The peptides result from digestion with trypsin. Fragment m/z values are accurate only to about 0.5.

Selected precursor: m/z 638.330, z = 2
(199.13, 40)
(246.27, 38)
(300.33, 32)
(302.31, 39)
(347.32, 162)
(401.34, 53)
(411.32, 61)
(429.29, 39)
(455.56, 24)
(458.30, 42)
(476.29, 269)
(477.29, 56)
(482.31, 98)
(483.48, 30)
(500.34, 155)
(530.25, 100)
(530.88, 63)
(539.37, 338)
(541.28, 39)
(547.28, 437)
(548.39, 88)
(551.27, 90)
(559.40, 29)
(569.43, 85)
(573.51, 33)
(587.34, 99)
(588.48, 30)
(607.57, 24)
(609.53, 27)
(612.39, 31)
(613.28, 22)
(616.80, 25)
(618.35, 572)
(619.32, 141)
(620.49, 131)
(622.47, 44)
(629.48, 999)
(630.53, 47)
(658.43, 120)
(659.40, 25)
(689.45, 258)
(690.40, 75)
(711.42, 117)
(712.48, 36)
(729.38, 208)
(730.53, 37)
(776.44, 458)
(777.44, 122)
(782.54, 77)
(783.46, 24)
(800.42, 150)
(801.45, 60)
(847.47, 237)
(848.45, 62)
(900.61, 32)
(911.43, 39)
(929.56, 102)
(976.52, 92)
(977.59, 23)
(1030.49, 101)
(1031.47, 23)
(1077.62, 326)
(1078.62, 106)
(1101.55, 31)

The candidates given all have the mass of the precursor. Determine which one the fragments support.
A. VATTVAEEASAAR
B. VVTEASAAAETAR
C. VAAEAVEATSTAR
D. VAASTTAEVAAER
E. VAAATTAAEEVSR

Result: B, VVTEASAAAETAR. Number of matched b and y ions: 6 for A, 22 for B, 7 for C, 3 for D and 5 for E.

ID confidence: secure
What each peak is:
199.13  b2
246.27  y2
300.33  b3
347.32  y3
401.34  a4
411.32  b4-H2O
429.29  b4
458.30  y4-H2O
476.29  y4
477.29  y4 isotope
482.31  b5-H2O
483.48  b5-H2O isotope
500.34  b5
530.25  y5-NH3 or y11-H2O 2+
539.37  y11 2+
547.28  y5
548.39  y5 isotope
559.40  a6
569.43  b6-H2O
587.34  b6
588.48  b6 isotope
618.35  y6
619.32  y6 isotope
629.48  parent-H2O 2+
658.43  b7
659.40  b7 isotope
689.45  y7
690.40  y7 isotope
711.42  b8-H2O
712.48  b8-H2O isotope
729.38  b8
730.53  b8 isotope
776.44  y8
777.44  y8 isotope
782.54  b9-H2O
783.46  b9-H2O isotope
800.42  b9
801.45  b9 isotope
847.47  y9
848.45  y9 isotope
911.43  b10-H2O
929.56  b10
976.52  y10
977.59  y10 isotope
1030.49  b11
1031.47  b11 isotope
1077.62  y11
1078.62  y11 isotope
1101.55  b12